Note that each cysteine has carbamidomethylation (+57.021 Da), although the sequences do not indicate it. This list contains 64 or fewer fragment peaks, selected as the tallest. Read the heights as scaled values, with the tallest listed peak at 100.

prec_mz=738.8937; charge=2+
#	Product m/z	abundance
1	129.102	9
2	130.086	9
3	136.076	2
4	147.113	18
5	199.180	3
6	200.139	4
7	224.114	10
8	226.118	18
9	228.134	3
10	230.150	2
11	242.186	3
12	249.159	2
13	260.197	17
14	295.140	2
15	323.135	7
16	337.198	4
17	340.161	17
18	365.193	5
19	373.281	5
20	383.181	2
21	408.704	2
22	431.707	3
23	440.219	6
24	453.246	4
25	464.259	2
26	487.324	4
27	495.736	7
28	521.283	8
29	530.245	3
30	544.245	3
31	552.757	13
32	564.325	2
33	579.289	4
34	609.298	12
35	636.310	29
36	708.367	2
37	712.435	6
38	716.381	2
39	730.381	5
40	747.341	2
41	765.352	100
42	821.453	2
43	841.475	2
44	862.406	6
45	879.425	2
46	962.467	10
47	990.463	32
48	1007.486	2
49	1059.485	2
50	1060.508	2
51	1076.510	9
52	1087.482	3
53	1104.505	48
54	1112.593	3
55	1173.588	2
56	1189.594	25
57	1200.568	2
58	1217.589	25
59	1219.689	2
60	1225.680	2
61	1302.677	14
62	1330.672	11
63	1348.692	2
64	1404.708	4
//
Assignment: KMNIIFY[Phospho]NILK [very strong, 98%]
Modified residues: phosphorylation on Y7
Formula: C67H110N15O18PS
Mass error: +7.9 ppm
Assigned peaks: {"y(1)-H2O": 129.10, "y(1)-NH3": 130.09, "Imm-Y": 136.08, "y(1)": 147.11, "y(2)-H2O": 242.19, "y(2)": 260.20, "y(3)": 373.28, "y(4)": 487.32, "b(7) 2+": 495.74, "b(8)-NH3 2+": 544.25, "b(8) 2+": 552.76, "b(9) 2+": 609.30, "a(7)": 962.47, "b(7)": 990.46, "a(8)": 1076.51, "b(8)-NH3": 1087.48, "b(8)": 1104.51, "a(9)": 1189.59, "b(9)-NH3": 1200.57, "b(9)": 1217.59, "a(10)": 1302.68, "b(10)": 1330.67, "y(10)": 1348.69}

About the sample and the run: The sample was prepared from Plasmodium berghei anka. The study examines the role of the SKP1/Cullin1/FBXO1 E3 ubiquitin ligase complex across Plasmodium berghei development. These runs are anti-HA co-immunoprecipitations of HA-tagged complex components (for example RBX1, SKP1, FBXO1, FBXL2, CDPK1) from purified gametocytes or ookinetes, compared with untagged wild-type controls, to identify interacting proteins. Sample conditions: strain: ANKA; extract: anti-HA co-immunoprecipitation.